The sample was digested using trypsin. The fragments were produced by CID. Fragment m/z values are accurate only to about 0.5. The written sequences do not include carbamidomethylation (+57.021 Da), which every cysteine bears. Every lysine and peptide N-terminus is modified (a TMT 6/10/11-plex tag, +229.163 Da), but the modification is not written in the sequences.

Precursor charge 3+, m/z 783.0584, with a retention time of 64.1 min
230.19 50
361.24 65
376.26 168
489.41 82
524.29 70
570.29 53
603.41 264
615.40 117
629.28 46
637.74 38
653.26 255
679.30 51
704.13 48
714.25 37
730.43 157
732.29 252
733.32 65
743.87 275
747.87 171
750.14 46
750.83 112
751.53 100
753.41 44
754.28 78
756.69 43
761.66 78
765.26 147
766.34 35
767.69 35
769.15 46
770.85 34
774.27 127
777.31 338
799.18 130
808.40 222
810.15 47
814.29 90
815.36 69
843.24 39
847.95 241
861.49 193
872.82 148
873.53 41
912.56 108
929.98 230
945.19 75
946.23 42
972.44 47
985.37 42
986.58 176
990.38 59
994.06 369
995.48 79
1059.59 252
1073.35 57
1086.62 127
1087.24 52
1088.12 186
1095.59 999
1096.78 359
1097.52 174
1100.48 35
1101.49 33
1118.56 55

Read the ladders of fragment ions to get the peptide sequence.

The precursor appears at m/z 783.0584 with charge 3+; its neutral mass is 2346.153 Da.

y-ion ladder, read starting at the C-terminus, from H2O plus a proton (19.018):
y1 376.26: +357.24 = K(+229.16)
y2 489.41: +113.15 = L/I
y3 603.41: +114.00 = N
y4 732.29: +128.88 = E
y5 861.49: +129.20 = E
y6 990.38: +128.89 = E
y7 1118.56: +128.18 = Q
MH+ - last y ion: 1228.60 = a gap that this step does not resolve

Reading from the N-terminal end, the b series starts at a proton (1.007):
b1 361.24: +360.23 = M with the terminal +229.16
b2 524.29: +163.05 = Y
b3 653.26: +128.97 = E
b 1073.35: +420.09 = a gap that this step does not resolve

Across the two ladders, b 1073.35 to the complement of y 1118.56: 156.26 = R

Putting the steps together: MYE{420.09}RQEEENLK. This is not a full sequence. L = Leu or Ile.

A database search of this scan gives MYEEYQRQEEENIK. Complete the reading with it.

420.09: EYQ, 420.164 by calculation
Calculated mass 2346.157 Da; observed 2346.153 Da.

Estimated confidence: 0.99
Fragment assignments:
- 994.06: y13^2+
- 777.31: precursor-H2O^3+
- 743.87: b9^2+
- 603.41: y3
- 653.26: b3
- 732.29: y4
- 847.95: y11^2+
- 929.98: b12^2+
- 808.40: b10^2+
- 861.49: y5
- 986.58: b13^2+
- 376.26: y1
- 872.82: b11^2+
- 615.40: b7^2+
- 912.56: y12^2+
- 489.41: y2
- 524.29: b2
- 733.32: y4 isotope
- 361.24: b1
- 990.38: y6
- 1073.35: b6
- 1118.56: y7
- 679.30: b8^2+
- 972.44: y6-H2O
- 637.74: y8^2+